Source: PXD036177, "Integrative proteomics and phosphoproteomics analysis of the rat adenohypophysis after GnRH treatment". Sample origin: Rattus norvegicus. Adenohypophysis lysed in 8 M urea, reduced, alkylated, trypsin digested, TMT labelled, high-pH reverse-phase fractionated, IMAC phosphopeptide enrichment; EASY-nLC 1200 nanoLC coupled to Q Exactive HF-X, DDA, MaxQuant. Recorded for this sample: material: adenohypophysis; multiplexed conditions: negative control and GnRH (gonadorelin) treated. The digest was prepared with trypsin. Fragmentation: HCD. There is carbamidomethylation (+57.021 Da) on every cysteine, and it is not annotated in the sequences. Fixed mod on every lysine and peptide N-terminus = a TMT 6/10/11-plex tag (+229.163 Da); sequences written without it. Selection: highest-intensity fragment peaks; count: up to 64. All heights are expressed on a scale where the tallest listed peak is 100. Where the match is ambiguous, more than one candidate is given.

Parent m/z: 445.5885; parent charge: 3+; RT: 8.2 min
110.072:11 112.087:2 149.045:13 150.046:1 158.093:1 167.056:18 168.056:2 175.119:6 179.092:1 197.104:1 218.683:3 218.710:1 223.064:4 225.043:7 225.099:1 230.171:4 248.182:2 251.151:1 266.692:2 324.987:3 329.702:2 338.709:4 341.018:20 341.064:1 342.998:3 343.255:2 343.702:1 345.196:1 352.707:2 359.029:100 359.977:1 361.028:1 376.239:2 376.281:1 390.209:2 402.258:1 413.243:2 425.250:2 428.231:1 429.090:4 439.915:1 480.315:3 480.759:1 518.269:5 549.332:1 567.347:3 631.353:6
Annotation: 110.072 imm(H); 112.087 imm(R-NH3); 158.093 y1-NH3+; 175.119 y1+; 230.171 intact tag; 343.255 b1+; 343.702 b4-H2O++; 352.707 b4++; 390.209 y3+; 428.231 y7++; 439.915 parent-NH3+++; 480.315 b2+; 518.269 y4+; 549.332 b3-H2O+; 567.347 b3+; 631.353 y5+
Top candidate: LHSHLQSQR [very high, 99%]
Modified residues: only the fixed ones | Molecular formula: C54[13C]4H96N19[15N]O16 | Cleavages seen: 7 of 8 | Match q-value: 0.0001 | Protein match: Bromodomain and PHD finger containing, 3 (Brpf3, A0A8I6AAK8) | Residues: 651-659 | Taxon: Rattus norvegicus | Observed mass: 1333.744 Da | Order not shown by the fragments: S7-Q8